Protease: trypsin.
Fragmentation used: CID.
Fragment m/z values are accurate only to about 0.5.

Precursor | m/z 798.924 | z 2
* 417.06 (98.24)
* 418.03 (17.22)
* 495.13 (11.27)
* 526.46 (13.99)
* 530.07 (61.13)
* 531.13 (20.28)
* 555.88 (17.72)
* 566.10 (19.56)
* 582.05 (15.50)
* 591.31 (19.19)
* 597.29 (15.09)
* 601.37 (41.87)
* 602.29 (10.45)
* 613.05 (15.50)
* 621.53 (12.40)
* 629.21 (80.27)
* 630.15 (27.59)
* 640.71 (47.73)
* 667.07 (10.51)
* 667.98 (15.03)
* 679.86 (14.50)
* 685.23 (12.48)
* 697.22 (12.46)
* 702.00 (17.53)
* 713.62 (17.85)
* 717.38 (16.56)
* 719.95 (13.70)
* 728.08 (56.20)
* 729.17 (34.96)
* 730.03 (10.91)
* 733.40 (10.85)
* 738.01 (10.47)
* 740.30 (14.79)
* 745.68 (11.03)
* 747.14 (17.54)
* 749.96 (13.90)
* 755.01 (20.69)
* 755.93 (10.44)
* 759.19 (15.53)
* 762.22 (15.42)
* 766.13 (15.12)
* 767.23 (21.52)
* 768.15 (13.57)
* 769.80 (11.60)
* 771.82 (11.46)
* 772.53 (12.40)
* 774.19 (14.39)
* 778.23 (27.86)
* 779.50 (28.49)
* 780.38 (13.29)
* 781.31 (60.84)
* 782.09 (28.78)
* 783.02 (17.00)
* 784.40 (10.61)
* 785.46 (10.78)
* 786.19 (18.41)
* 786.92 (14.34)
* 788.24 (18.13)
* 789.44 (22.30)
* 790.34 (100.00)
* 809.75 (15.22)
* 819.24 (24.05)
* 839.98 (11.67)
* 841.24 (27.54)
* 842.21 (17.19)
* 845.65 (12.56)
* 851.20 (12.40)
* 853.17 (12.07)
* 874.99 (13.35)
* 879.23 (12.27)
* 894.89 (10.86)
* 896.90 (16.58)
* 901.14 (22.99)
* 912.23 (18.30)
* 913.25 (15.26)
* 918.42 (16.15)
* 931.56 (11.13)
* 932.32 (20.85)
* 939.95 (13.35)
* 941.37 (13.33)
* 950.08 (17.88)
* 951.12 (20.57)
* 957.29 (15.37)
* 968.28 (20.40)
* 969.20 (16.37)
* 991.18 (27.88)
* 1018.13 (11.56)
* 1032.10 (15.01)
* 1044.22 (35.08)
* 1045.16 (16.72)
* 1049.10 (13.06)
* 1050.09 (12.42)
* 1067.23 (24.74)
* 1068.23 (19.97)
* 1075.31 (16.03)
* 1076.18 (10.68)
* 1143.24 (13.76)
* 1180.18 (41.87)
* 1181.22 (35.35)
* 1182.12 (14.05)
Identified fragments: {"417.06": "y3", "418.03": "y3 13C", "530.07": "y4", "531.13": "y4 13C", "629.21": "y5", "630.15": "y5 13C", "667.07": "b6-H2O", "685.23": "b6", "728.08": "y6", "738.01": "b7-H2O", "841.24": "y7", "842.21": "y7 13C", "912.23": "y8", "968.28": "b9", "1067.23": "b10", "1068.23": "b10 13C", "1075.31": "y9", "1076.18": "y9 13C", "1180.18": "b11", "1181.22": "b11 13C"}
Sequence: ESSFAYALVVLNQR
Estimated probability: 0.99
PTMs: none
Chemical formula: C72H113N19O22
Intensity explained: 30%
Neutral mass: 1595.833 Da
Order not shown by the fragments: E1-A5, N12-R14